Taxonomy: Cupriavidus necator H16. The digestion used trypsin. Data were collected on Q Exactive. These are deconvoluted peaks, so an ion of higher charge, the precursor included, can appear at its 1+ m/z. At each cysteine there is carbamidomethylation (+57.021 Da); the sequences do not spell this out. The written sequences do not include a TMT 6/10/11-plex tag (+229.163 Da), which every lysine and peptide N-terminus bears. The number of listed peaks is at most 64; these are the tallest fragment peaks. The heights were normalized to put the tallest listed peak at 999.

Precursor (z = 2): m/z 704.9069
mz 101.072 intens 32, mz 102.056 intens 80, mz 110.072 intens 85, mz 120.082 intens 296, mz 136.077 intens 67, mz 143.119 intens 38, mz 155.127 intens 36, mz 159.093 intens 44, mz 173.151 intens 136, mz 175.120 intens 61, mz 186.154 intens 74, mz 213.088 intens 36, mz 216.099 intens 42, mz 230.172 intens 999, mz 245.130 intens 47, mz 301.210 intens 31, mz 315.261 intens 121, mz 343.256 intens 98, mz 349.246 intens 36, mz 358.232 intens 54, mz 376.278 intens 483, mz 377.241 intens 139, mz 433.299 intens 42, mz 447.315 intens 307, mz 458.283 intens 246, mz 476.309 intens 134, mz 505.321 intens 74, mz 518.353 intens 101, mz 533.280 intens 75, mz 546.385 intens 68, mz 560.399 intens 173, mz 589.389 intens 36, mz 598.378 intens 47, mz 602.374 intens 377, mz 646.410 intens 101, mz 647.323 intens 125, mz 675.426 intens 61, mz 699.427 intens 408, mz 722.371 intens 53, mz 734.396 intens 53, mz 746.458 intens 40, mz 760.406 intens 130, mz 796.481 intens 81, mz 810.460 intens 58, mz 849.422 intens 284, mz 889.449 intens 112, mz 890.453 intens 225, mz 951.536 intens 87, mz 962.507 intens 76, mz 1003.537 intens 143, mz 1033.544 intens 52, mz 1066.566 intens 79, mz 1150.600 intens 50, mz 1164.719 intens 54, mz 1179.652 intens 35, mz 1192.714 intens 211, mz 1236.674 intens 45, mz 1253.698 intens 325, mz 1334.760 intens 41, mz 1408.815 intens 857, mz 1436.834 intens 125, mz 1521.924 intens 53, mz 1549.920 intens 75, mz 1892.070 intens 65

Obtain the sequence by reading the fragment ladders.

A precursor at m/z 704.9069 with charge 2+ means a neutral mass of 1407.799 Da.

y fragments, read from the C-terminus, starting with one water and one proton (19.018):
y1 376.278: +357.260 = K(+229.16)
y2 447.315: +71.037 = A
y3 560.399: +113.084 = L/I
y4 675.426: +115.027 = D
y6 951.536: +276.110 = perhaps E + F (order unknown)
y7 1066.566: +115.030 = D
Intact peptide (MH+) less the final y ion: 342.24 = L/I with the terminal +229.16

b-ion ladder, read starting at the N-terminus, from a single proton (1.007):
b1 343.256: +342.249 = L/I with the terminal +229.16
b2 458.283: +115.027 = D
b4 734.396: +276.113 = perhaps E + F (order unknown)
b5 849.422: +115.026 = D
b6 962.507: +113.085 = L/I
b7 1033.544: +71.037 = A
Delta mass, final b ion to full peptide (MH+ minus water): 357.25 = K(+229.16)

Sequence with mass gaps: LD<276.113>DLAK. L = Leu or Ile.

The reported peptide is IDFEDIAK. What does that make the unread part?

276.113 = FE (calculated 276.111)
Peptide mass: 1407.802 Da (calculated).

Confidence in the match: 0.99
Matched peaks: 102.056 imm E, 120.082 imm F, 230.172 whole tag, 315.261 a1, 343.256 b1, 376.278 y1, 447.315 y2, 458.283 b2, 560.399 y3, 675.426 y4, 734.396 b4, 849.422 b5, 951.536 y6, 962.507 b6, 1033.544 b7, 1066.566 y7, 1408.815 parent